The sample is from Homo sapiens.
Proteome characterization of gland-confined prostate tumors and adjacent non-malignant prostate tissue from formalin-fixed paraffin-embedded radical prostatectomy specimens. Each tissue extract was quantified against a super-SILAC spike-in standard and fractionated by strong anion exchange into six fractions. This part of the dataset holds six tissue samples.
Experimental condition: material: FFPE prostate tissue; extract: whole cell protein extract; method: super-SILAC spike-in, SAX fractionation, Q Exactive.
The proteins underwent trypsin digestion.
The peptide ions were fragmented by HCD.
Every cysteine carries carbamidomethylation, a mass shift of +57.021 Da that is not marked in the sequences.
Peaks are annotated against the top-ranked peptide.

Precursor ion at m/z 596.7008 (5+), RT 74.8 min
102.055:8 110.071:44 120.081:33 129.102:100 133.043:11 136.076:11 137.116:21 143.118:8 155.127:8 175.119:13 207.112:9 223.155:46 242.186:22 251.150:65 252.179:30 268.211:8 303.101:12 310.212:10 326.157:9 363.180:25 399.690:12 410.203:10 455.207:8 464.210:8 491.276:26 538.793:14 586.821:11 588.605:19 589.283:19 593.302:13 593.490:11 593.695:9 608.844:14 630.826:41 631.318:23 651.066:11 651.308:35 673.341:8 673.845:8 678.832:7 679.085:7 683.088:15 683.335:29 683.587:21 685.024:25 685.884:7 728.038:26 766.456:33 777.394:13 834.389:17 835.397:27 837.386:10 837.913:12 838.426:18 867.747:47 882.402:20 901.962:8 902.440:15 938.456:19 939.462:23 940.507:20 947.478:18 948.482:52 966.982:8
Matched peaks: imm E (102.055); imm H (110.071); imm F (120.081); imm C(cam) (133.043); y1 (175.119); a2 (223.155); internal LK (242.186); b2 (251.150); y5^2 (326.157); y3 (363.180); y6^2 (399.690); y7-H2O^2 (455.207); y7^2 (464.210); y4 (491.276); y15^3 (588.605); b11^2 (608.844); b6-NH3 (631.318); y5 (651.308); b19^3 (685.024); b13^2 (685.884); b20^3 (728.038); y22^3 (835.397); y23^3 (867.747); y15^2 (882.402)
Interpretation: HLKPGDRVAIEPGAPRENDEFCKMGR
Posterior probability: 90%
Molecular formula: C126H203N41O39S2 | Monoisotopic mass: 2978.4603 Da | Precursor mass error: +2.4 ppm | Bonds covered: 11 of 25 | Protein: Sorbitol dehydrogenase (SORD, Q00796) | Position in protein: 85-110 | Taxon: Homo sapiens | Observed mass: 2978.468 Da